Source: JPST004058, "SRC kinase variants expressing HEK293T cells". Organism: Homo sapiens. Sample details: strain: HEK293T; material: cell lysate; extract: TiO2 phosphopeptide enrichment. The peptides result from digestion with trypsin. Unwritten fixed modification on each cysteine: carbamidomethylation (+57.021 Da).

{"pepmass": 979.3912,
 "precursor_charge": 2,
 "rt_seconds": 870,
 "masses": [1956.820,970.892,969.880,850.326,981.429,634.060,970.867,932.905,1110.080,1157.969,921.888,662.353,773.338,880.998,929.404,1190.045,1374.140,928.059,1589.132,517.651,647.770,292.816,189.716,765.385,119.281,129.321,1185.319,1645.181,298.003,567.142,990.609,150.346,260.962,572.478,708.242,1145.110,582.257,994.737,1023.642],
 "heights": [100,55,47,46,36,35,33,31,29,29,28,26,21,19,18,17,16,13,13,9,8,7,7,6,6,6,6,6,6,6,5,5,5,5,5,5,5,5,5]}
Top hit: unknown
Neutral mass: 1956.768 Da